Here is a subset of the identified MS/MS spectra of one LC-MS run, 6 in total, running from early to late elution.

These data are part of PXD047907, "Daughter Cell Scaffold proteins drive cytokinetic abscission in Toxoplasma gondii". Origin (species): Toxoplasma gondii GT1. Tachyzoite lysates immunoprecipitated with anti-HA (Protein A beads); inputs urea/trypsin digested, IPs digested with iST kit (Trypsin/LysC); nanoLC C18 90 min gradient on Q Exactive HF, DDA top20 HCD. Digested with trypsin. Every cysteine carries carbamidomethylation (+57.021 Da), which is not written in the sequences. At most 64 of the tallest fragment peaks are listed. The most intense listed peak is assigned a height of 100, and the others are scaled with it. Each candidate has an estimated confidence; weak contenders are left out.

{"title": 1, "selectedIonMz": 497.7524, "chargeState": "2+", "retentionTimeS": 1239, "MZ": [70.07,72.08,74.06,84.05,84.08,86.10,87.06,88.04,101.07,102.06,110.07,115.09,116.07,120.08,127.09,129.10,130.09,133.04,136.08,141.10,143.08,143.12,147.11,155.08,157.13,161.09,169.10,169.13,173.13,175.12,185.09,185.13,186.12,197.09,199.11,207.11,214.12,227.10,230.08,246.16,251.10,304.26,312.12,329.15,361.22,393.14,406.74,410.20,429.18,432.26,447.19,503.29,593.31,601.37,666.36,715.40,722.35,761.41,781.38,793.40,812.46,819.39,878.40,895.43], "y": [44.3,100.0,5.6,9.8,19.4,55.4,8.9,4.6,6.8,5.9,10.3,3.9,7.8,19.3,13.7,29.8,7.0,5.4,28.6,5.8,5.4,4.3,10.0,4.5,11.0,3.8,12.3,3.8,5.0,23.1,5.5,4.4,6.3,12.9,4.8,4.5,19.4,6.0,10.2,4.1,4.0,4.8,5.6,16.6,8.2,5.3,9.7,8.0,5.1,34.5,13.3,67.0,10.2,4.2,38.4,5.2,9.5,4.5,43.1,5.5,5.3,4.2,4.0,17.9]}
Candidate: VNDYAASVR
Certainty: firm, 99%
Next best: none
Fragment ions: {"72.08": "imm(V)", "503.29": "y5+", "781.38": "y7+", "666.36": "y6+", "432.26": "y4+", "136.08": "imm(Y)", "175.12": "y1+", "214.12": "b2+", "895.43": "y8+", "329.15": "b3+", "197.09": "b2-NH3+", "230.08": "int. ND", "87.06": "imm(N)", "361.22": "y3+", "186.12": "a2+", "312.12": "b3-NH3+", "143.08": "int. AA", "393.14": "int. NDY", "88.04": "imm(D)", "878.40": "y8-NH3+", "115.09": "int. AA-CO"}

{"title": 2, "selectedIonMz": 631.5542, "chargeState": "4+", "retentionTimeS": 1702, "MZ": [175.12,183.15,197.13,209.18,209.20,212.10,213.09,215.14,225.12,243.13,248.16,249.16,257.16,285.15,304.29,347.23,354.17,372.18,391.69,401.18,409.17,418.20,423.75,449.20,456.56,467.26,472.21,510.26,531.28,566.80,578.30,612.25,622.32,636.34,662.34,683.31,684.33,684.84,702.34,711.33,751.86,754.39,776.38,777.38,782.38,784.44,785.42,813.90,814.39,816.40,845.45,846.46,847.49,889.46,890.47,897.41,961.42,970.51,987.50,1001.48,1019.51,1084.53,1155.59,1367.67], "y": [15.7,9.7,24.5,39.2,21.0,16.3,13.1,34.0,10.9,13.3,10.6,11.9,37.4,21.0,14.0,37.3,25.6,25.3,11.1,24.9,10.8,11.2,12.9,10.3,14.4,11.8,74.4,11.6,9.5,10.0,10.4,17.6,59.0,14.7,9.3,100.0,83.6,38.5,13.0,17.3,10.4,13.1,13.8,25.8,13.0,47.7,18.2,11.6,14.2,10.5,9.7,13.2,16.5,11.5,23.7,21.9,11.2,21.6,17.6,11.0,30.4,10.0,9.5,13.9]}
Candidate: REDAPNVDASTPDANWPRPGETK
Certainty: firm, 99%
Next best: none
Fragment ions: {"683.31": "b6+", "472.21": "b4+", "784.44": "y7+", "401.18": "b3+", "897.41": "b8+", "970.51": "y8+", "456.56": "y12+++", "1367.67": "y12+", "754.39": "a7+", "782.38": "b7+", "813.90": "y15++", "391.69": "b7++", "248.16": "y2+", "578.30": "y10++", "531.28": "y5+", "1155.59": "y10+"}

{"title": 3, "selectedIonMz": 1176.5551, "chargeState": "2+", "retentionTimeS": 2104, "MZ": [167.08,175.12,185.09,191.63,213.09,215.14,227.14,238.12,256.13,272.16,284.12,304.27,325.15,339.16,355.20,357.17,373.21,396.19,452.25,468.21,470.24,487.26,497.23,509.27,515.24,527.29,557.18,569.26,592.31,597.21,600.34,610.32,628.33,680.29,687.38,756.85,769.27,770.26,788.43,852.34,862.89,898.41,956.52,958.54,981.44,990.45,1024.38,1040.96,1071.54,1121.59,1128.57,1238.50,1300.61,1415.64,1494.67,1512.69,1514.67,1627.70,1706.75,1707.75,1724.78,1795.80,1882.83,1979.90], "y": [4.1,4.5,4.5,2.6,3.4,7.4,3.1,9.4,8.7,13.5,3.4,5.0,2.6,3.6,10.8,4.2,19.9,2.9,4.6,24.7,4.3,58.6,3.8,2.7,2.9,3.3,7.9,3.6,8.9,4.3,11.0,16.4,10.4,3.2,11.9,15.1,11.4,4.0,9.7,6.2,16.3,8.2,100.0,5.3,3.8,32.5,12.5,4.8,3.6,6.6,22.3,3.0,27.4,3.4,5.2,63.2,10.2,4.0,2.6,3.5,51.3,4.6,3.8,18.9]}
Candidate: SALTPSAPDPDGDGDPATSLPSQR
Certainty: firm, 99%
Next best: none
Fragment ions: {"956.52": "y9+", "1512.69": "y15+", "487.26": "y4+", "1724.78": "y17+", "990.45": "y20++", "1300.61": "y13+", "468.21": "int. PSAPD", "1128.57": "y11+", "373.21": "b4+", "1979.90": "y20+", "610.32": "b7-H2O+", "862.89": "y17++", "756.85": "y15++", "272.16": "b3+", "687.38": "y6+", "600.34": "y5+", "355.20": "b4-H2O+", "628.33": "b7+", "788.43": "y7+", "238.12": "int. PSA-H2O", "256.13": "int. PSA", "898.41": "y18++", "557.18": "int. PDGDGD", "215.14": "int. LT", "1494.67": "y15-H2O+", "1040.96": "y21++", "1795.80": "y18+", "452.25": "b5-H2O+", "175.12": "y1+", "185.09": "int. PS", "470.24": "y4-NH3+", "597.21": "int. PDPDGD", "357.17": "int. TPSA", "167.08": "int. PS-H2O", "1627.70": "y16+", "1882.83": "y19+", "981.44": "y20-H2O++", "1071.54": "y10+", "1707.75": "y17-NH3+", "213.09": "int. PD", "284.12": "int. APD", "1415.64": "y14+", "1706.75": "y17-H2O+"}

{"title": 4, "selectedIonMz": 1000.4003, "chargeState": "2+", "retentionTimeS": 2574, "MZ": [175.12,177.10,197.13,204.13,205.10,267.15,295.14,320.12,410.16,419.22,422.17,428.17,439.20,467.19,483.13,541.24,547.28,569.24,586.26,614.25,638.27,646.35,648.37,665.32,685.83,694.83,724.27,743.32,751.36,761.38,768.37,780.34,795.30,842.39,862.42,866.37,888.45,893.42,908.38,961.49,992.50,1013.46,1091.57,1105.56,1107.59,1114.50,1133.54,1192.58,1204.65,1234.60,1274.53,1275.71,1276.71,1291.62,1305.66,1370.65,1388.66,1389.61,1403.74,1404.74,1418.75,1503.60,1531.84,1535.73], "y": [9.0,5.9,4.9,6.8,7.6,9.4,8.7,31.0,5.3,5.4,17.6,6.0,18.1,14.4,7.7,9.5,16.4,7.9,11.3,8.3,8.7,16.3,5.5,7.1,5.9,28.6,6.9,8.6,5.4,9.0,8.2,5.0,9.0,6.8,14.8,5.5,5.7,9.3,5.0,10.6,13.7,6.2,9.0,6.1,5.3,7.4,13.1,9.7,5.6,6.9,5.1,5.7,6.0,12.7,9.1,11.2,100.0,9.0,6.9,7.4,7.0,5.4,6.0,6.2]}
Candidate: GFEYNDCTFDITMCAR
Certainty: good, 90%
Next best: none
Fragment ions: {"175.12": "y1+", "638.27": "y5+", "205.10": "b2+", "1114.50": "y9+", "1013.46": "y8+", "177.10": "a2+", "866.37": "y7+", "751.36": "y6+", "1503.60": "y12+", "1274.53": "y10+"}

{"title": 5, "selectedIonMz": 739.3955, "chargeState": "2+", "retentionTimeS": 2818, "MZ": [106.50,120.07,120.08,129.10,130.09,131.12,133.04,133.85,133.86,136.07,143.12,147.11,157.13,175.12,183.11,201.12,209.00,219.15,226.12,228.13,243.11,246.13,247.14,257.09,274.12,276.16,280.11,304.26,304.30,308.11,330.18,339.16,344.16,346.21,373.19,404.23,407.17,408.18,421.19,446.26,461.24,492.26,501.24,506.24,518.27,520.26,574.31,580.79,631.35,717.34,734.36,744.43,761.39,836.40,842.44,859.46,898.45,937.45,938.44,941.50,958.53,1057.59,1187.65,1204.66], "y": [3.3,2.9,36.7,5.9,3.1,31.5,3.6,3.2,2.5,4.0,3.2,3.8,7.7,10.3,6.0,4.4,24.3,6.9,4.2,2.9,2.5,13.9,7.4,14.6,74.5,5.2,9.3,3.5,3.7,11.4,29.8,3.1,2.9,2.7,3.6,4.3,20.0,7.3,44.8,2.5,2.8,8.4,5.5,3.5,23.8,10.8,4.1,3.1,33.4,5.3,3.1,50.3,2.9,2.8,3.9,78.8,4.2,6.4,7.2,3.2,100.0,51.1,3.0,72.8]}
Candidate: LCFVVDIINQTR
Certainty: firm, 99%
Next best: none
Fragment ions: {"958.53": "y8+", "859.46": "y7+", "274.12": "b2+", "1204.66": "y10+", "1057.59": "y9+", "744.43": "y6+", "421.19": "b3+", "120.08": "imm(F)", "631.35": "y5+", "518.27": "y4+", "407.17": "int. CFV", "246.13": "a2+", "308.11": "int. CF", "520.26": "b4+", "175.12": "y1+", "280.11": "int. CF-CO", "492.26": "a4+", "247.14": "int. FV", "219.15": "int. FV-CO", "501.24": "y4-NH3+", "276.16": "y2+", "404.23": "y3+", "842.44": "y7-NH3+", "133.04": "imm(C(cam))", "506.24": "int. CFVV", "941.50": "y8-NH3+", "734.36": "b6+", "1187.65": "y10-NH3+", "344.16": "int. NQT", "228.13": "int. IN", "461.24": "int. FVVD", "346.21": "int. FVV", "243.11": "int. NQ"}

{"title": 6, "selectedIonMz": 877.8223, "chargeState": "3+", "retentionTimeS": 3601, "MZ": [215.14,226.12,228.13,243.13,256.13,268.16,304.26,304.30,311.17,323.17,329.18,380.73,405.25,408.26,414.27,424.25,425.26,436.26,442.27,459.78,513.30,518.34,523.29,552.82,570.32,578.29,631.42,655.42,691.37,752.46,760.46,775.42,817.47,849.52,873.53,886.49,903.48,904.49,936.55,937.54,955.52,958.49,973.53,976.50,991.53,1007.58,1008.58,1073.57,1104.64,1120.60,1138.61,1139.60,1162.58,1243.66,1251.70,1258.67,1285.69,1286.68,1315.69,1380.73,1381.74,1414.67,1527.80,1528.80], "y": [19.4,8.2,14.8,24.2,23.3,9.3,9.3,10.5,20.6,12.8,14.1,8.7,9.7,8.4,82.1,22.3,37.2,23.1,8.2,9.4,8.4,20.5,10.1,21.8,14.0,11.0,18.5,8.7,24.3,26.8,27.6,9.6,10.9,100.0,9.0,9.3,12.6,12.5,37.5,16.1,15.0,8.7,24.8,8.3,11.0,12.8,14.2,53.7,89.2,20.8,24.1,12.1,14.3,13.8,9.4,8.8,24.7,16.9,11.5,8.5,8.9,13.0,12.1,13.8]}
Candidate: LEPPPLLLEGSSFFPASPPQIPGLK
Certainty: good, 90%
Next best: none
Fragment ions: {"849.52": "y8+", "1104.64": "y11+", "414.27": "y4+", "936.55": "y9+", "425.26": "y8++", "760.46": "b7+", "752.46": "y7+", "691.37": "y13-NH3++", "243.13": "b2+", "256.13": "int. PAS", "436.26": "int. PPQI", "552.82": "y11++", "518.34": "int. PPPLL", "215.14": "a2+", "631.42": "int. PPPLLL", "1008.58": "y10+ iso1", "1528.80": "b14+ iso1", "1007.58": "y10+", "323.17": "int. PPQ", "1527.80": "b14+", "578.29": "int. PASPPQ", "405.25": "int. PPPL", "459.78": "y9-H2O++", "1251.70": "y12+", "268.16": "int. IPG", "873.53": "b8+", "1381.74": "y13-NH3+", "655.42": "y6+", "1380.73": "b13+", "226.12": "int. PQ"}